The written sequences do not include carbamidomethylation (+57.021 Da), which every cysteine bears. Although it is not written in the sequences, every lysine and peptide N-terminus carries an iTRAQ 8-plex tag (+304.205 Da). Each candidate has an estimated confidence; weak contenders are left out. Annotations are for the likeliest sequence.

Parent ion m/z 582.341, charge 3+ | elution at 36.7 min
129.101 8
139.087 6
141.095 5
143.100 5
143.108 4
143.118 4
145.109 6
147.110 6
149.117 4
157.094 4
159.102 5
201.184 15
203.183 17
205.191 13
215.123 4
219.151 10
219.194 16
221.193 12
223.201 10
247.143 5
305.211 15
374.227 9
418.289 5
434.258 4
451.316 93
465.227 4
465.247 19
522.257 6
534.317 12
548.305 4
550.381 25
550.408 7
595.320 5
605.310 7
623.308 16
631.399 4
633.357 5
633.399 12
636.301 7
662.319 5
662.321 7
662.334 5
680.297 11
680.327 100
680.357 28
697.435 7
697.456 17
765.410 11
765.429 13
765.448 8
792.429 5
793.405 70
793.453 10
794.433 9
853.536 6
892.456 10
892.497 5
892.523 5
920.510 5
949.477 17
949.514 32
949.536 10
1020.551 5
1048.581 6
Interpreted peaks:
680.327 b4
451.316 y1
793.405 b5
949.514 b7
550.381 y2
465.247 b1
697.456 y3
623.308 b3
305.211 tag ion
662.321 b4-H2O
605.310 b3-H2O
522.257 b2
853.536 y5
1048.581 b8
892.497 b6
247.143 internal-VF
595.320 a3
Assignment: CGTGIVGVFVK
Confidence: 99%
Other possibilities: none in contention
PTMs: only the fixed ones
Elemental formula: C65[13C]14H133N19[15N]2O20S
Calculated monoisotopic mass: 1744.0167 Da
Intensity explained: 52%
Bonds covered: 10 of 10
Protein: PDZ and LIM domain 1 (PDLIM1, A0ABI7XWP8)
Residues: 297-307
Precursor neutral mass: 1744.001 Da
Stretches of unproven order: none

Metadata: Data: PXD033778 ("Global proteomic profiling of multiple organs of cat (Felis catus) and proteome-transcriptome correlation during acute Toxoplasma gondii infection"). Sample organism: Felis catus. Proteolysis: trypsin. The peptides were measured on TripleTOF 5600.